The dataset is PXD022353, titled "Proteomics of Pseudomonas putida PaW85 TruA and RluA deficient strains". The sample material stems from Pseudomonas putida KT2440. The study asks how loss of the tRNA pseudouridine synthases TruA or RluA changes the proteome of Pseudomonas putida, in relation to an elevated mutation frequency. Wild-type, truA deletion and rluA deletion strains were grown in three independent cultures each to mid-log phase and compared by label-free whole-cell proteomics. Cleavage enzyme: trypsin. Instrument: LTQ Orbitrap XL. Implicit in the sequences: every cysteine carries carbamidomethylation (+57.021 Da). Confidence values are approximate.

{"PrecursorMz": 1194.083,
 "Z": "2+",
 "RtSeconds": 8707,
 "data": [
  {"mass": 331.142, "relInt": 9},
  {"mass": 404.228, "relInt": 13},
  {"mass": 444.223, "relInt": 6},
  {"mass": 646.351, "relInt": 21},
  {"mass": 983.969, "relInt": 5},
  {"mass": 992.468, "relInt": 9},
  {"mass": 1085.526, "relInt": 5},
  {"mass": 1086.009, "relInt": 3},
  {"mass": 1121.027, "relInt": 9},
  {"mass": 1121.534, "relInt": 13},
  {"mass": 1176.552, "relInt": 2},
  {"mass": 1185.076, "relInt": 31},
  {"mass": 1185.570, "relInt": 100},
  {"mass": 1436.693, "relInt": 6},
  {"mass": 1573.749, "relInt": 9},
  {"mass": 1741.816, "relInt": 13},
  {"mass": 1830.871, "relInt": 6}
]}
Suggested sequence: QAMIIEQHYQRPMDIEWAK
Conf.: 99%
Next best: none close
Modifications: none; Monoisotopic mass: 2386.1562 Da; Cleavages seen: 8 of 18; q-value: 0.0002; Source protein: Phosphoenolpyruvate synthase (ppsA, Q88L53); Taxon: Pseudomonas putida; Stretches of unproven order: Q1-M3, E6-Q7, Y9-D14, I15-E16, W17-A18
Explained peaks:
- 331.142: b3
- 404.228: y3
- 444.223: b4
- 646.351: y5
- 992.468: b16^2
- 1086.009: y17-NH3^2
- 1121.027: b18^2
- 1121.534: y18-NH3^2
- 1185.076: prec-H2O^2
- 1185.570: prec-NH3^2
- 1436.693: y11
- 1573.749: y12
- 1741.816: b14
- 1830.871: y14